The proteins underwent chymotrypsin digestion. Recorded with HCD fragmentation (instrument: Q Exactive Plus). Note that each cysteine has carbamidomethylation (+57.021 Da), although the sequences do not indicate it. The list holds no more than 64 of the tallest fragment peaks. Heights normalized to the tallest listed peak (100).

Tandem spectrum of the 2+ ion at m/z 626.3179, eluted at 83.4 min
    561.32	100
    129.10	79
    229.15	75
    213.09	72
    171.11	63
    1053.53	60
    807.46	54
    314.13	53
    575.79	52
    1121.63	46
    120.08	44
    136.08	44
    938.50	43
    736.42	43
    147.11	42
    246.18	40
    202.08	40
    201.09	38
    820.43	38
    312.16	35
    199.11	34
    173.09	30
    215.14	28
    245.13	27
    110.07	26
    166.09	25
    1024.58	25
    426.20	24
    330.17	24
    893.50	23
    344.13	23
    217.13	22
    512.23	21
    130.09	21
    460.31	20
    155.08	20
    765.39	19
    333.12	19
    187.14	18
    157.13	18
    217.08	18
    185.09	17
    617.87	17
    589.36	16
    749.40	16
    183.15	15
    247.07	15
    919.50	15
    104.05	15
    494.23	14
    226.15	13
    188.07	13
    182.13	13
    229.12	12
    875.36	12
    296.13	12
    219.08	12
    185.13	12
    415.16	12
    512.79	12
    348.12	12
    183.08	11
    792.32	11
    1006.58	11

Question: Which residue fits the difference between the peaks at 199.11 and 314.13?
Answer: That is a gap of 115.02, so it matches aspartate (D) (residue mass 115.03).

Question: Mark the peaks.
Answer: 147.11 y(1); 246.18 y(2); 460.31 y(4); 589.36 y(5); 736.42 y(6); 807.46 y(7); 938.50 y(8); 1053.53 y(9); 575.79 y(10)^2; 199.11 b(2); 314.13 b(3); 792.32 b(7); 129.10 y(1)-H2O; 130.09 y(1)-NH3; 229.15 y(2)-NH3; 296.13 b(3)-H2O; 875.36 b(8)-H2O; 171.11 a(2); 344.13 int PDM; 104.05 M immonium; 120.08 F immonium

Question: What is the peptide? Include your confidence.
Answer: TPDMAFETIVK
Reliability: 0.99

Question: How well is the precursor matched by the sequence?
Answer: The error is -0.3 ppm, given a calculated m/z of 626.3181.